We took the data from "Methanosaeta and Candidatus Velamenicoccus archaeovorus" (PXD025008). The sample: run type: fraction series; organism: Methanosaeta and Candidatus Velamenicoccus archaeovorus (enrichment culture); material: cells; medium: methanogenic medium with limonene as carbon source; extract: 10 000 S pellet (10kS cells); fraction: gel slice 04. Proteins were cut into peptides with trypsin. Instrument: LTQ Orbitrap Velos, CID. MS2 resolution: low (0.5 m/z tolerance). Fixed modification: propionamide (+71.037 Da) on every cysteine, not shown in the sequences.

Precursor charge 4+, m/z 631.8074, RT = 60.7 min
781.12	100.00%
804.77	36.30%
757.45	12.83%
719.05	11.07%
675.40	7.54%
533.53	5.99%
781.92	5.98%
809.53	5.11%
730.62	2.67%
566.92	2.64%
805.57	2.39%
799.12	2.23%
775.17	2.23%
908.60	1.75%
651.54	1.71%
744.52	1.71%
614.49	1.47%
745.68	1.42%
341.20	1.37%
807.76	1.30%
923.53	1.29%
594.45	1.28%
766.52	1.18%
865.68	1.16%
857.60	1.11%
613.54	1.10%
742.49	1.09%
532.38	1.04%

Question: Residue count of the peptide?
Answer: Residue count: 23.

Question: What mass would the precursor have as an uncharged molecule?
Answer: Taking the proton mass 1.00728 off the m/z and then multiplying by 4 gives 2523.200 Da.

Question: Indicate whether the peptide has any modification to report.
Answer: None to report.

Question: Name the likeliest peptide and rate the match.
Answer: IAADMGSEHGEVFDAHLLVLEDR (prob. 99%)

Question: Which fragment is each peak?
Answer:
781.12,y21³⁺
804.77,y22³⁺
719.05,y19³⁺
675.40,y18³⁺
533.53,y9²⁺
730.62,b14²⁺

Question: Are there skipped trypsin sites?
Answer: No site was missed.

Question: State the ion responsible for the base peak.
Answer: mz=781.12; ion=y21³⁺; description=the last 21 residues (ADMGSEHGEVFDAHLLVLEDR), charge 3+

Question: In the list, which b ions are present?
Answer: b14.